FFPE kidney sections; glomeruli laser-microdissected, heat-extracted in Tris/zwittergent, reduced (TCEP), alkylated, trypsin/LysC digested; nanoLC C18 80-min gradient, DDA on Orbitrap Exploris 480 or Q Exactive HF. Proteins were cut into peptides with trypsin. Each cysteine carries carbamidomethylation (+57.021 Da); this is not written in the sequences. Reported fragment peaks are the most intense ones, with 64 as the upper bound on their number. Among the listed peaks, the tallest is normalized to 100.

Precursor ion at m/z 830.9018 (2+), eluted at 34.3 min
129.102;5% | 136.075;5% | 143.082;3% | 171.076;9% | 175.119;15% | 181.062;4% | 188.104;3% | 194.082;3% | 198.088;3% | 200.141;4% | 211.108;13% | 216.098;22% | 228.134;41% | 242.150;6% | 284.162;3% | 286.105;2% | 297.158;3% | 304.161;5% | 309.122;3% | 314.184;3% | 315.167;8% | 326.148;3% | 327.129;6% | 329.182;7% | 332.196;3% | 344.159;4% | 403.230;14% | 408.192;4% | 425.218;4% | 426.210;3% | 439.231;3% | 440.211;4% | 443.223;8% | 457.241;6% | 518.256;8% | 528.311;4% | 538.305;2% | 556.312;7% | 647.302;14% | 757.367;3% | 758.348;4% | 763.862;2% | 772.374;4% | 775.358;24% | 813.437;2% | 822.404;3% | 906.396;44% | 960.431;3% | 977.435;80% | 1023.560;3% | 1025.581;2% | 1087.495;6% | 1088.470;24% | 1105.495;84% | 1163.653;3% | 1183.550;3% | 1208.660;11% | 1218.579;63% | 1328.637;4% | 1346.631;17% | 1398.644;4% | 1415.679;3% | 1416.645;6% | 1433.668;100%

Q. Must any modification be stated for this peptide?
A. Yes, this peptide carries deamidation on N11.

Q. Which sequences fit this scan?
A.
1. VQSQLQAMQEN(+0.98)VER (99%)

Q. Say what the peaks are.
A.
m/z 1433.668: y12
m/z 1105.495: y9
m/z 977.435: y8
m/z 1218.579: y10
m/z 906.396: y7
m/z 228.134: b2
m/z 775.358: y6
m/z 1088.470: y9-NH3
m/z 216.098: int(QS)
m/z 1346.631: y11
m/z 175.119: y1
m/z 647.302: y5
m/z 403.230: y3
m/z 211.108: b2-NH3
m/z 443.223: b4
m/z 315.167: b3
m/z 518.256: y4
m/z 329.182: int(SQL)
m/z 556.312: b5
m/z 242.150: int(QL)
m/z 1416.645: y12-NH3
m/z 457.241: int(QSQL)
m/z 304.161: y2
m/z 1328.637: y11-H2O
m/z 425.218: b4-H2O
m/z 528.311: a5
m/z 344.159: int(QSQ)
m/z 200.141: a2
m/z 297.158: b3-H2O
m/z 326.148: int(QSQ-H2O)
m/z 188.104: int(QS-CO)
m/z 198.088: int(QS-H2O)

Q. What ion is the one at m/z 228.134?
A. m/z 228.134, ion b2, the first 2 residues (VQ), charge 1+.